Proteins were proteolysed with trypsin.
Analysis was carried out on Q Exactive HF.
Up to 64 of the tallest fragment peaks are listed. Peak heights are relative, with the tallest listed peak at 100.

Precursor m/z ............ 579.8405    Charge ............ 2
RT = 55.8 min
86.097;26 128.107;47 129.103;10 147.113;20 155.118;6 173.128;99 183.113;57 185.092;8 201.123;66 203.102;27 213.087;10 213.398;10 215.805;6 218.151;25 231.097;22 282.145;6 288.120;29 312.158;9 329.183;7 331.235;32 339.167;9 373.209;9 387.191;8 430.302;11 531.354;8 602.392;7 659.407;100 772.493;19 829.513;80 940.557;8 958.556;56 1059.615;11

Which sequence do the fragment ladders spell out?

The precursor ion (m/z 579.8405, charge 2+) has a neutral mass of 1157.666 Da.

Reading from the C-terminal end, the y series starts at water plus a proton (19.018):
y1 147.113: +128.095 = K
y2 218.151: +71.038 = A
y3 331.235: +113.084 = L/I
y4 430.302: +99.067 = V
y5 531.354: +101.052 = T
y6 602.392: +71.038 = A
y7 659.407: +57.015 = G
y8 772.493: +113.086 = L/I
y9 829.513: +57.020 = G
y10 958.556: +129.043 = E
y11 1059.615: +101.059 = T
Interval from the last y ion to the full peptide (MH+): 99.06 = V

Take a proton (1.007) as the start and read the b series from the N-terminus:
b2 201.123: +200.116 = a gap that could be L/I + S, or T + V
b(n) 387.191: +186.068 = a gap that could be W, or A + D, or E + G

The peptide in the match is VTEGLGATVLAK, at 1157.666 Da by calculation. The ladders do not distinguish L from I.

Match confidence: 0.99
Peak labels: {"imm(L/I)": 86.097, "y1-H2O": 129.103, "y1": 147.113, "a2": 173.128, "b2-H2O": 183.113, "b2": 201.123, "internal TE-CO": 203.102, "internal TE-H2O": 213.087, "y2": 218.151, "internal TE": 231.097, "internal TEG": 288.120, "b3-H2O": 312.158, "internal GATV": 329.183, "y3": 331.235, "b4": 387.191, "y4": 430.302, "y5": 531.354, "y6": 602.392, "y7": 659.407, "y8": 772.493, "y9": 829.513, "y10-H2O": 940.557, "y10": 958.556, "y11": 1059.615}